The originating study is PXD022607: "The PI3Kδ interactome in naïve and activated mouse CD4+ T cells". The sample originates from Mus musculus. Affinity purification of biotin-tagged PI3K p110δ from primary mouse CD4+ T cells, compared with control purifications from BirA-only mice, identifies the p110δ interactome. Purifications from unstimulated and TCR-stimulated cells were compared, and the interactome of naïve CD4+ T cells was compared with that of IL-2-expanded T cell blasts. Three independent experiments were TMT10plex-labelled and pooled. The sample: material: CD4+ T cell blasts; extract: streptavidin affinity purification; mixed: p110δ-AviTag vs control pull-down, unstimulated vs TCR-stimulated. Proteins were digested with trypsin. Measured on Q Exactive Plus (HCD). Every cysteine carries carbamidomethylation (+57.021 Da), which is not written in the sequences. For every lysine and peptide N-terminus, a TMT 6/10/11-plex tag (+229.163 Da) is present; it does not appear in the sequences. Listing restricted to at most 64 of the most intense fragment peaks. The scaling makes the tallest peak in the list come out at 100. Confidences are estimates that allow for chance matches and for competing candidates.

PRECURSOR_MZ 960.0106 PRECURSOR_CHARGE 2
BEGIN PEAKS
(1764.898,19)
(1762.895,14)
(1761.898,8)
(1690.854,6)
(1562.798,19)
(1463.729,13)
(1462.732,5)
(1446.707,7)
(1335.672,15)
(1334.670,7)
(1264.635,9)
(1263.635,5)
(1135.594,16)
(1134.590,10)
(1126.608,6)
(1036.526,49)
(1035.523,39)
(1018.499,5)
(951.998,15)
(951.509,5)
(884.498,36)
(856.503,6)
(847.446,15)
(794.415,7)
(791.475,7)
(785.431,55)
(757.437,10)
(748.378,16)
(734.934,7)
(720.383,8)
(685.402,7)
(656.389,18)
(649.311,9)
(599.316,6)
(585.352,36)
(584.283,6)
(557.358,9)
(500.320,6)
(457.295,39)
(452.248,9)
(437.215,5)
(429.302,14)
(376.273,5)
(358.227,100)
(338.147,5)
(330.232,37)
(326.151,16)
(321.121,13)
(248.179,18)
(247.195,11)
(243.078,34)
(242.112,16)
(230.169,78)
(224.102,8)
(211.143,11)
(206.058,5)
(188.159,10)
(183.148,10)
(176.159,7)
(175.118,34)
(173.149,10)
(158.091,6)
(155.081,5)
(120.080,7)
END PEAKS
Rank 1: QVQAEVPGSPIFVM[+31.9898]R
Chance of being right: 90%
Modified residues: dioxidation on M14
Elemental formula: C82[13C]4H140N21[15N]O25S
Calculated mass: 1918.0185 Da
Bond coverage: 11 of 14
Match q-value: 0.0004
Protein match: Acetyl-CoA carboxylase 1 (Acaca, Q5SWU9)
Location: 335-349
Peak labels:
F immonium	120.080
int. PG	155.081
y_1-NH3	158.091
y_1	175.118
int. PI-CO	183.148
int. PI	211.143
int. PGS-H2O	224.102
whole tag	230.169
int. PGS	242.112
y_2-NH3	321.121
a_1	330.232
y_2	338.147
b_1	358.227
a_2	429.302
y_3	437.215
int. PGSPI	452.248
b_2	457.295
a_3	557.358
y_4	584.283
b_3	585.352
int. PGSPIF	599.316
b_4	656.389
a_5	757.437
b_5	785.431
y_6	794.415
a_6	856.503
b_6	884.498
y_9-NH3	1018.499
y_9	1035.523
y_9 isotope	1036.526
y_10	1134.590
y_11	1263.635
y_12	1334.670
y_13	1462.732